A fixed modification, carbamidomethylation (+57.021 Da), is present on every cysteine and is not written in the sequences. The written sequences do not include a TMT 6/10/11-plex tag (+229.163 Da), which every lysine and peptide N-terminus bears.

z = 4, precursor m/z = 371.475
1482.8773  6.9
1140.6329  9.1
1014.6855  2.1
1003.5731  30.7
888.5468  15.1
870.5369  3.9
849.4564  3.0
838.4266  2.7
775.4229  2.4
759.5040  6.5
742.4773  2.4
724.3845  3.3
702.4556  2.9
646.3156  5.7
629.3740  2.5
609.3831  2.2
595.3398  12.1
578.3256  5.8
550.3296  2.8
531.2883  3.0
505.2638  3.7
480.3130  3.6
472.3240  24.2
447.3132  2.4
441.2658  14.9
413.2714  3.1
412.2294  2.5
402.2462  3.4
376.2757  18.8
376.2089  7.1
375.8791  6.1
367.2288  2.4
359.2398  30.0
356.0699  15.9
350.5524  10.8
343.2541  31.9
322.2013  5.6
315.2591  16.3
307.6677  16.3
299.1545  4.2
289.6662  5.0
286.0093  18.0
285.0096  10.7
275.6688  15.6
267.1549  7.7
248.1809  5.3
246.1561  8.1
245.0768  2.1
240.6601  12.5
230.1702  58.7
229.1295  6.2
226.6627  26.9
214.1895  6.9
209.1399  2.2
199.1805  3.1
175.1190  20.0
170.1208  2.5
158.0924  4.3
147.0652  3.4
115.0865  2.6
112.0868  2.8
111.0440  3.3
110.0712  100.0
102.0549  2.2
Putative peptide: IHDENLRK (confidence 99%)
Theoretical neutral mass: 1481.8720 Da
Source protein: Luc7-like protein 3 (LUC7L3, O95232)
Location: 61-68
Organism: Homo sapiens
Residues the ladder does not order: L6-R7
Identified fragments: y1 at 376.2757, y4 at 759.5040, y5 at 888.5468, y6 at 1003.5731, y7 at 1140.6329, b1 at 343.2541, b2 at 480.3130, b2(2+) at 240.6601, b3 at 595.3398, b4 at 724.3845, b5 at 838.4266, y4-NH3 at 742.4773, y5-H2O at 870.5369, a1 at 315.2591, precursor at 1482.8773, immonium E at 102.0549, immonium H at 110.0712, immonium R-NH3 at 112.0868, whole tag at 230.1702

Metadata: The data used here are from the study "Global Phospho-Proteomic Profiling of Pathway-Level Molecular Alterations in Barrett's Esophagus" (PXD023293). Biological source: Homo sapiens. Sample conditions: material: esophageal biopsy; multiplexed: Barrett's esophagus, paired adjacent normal and non-Barrett's control biopsies. Cleaved with trypsin. Measured on Q Exactive HF-X. Fragments with a clear isotope pattern were recalculated as singly charged ions.